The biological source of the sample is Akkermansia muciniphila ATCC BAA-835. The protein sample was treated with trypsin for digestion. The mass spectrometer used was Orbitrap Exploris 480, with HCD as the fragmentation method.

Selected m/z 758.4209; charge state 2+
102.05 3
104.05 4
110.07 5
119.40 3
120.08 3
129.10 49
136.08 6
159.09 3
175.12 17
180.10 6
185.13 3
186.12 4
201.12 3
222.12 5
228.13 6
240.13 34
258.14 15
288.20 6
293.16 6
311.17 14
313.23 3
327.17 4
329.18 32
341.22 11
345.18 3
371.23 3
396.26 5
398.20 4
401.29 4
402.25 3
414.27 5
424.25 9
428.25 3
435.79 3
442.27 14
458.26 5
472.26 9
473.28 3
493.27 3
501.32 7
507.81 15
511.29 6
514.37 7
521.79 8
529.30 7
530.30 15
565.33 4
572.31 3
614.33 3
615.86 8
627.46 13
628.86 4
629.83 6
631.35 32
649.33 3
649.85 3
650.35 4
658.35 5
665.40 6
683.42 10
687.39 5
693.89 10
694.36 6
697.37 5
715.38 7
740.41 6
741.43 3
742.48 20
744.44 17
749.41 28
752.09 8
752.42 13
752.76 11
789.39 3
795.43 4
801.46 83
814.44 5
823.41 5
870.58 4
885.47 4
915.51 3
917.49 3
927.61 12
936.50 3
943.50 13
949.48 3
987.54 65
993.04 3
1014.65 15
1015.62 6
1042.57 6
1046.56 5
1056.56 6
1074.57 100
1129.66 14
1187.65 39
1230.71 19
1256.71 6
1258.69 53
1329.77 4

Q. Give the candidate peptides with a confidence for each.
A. EKALSWGITGANLR (0.99)

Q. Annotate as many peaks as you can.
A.
| m/z | ion |
|---|---|
| 102.05 | a1 |
| 159.09 | imm(W) |
| 175.12 | y1 |
| 185.13 | internal AL |
| 201.12 | internal LS |
| 228.13 | internal NL |
| 240.13 | b2-H2O |
| 258.14 | b2 |
| 288.20 | y2 |
| 311.17 | b3-H2O |
| 313.23 | internal KAL |
| 329.18 | b3 |
| 402.25 | y3 |
| 424.25 | b4-H2O |
| 442.27 | b4 |
| 473.28 | y4 |
| 511.29 | b5-H2O |
| 529.30 | b5 |
| 530.30 | y5 |
| 614.33 | y6-NH3 |
| 631.35 | y6 |
| 687.39 | a6 |
| 693.89 | y13²⁺ |
| 697.37 | b6-H2O |
| 715.38 | b6 |
| 744.44 | y7 |
| 749.41 | precursor-H2O²⁺ |
| 801.46 | y8 |
| 885.47 | b8 |
| 987.54 | y9 |
| 1056.56 | y10-H2O |
| 1074.57 | y10 |
| 1187.65 | y11 |
| 1258.69 | y12 |

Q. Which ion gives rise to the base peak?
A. The ion observed at m/z 1074.57 is y10. It represents the last 10 residues (SWGITGANLR), charge 1+.

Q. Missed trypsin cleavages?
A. Yes, 1; the enzyme did not cut after K2.

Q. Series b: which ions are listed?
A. b2, b3, b4, b5, b6 and b8.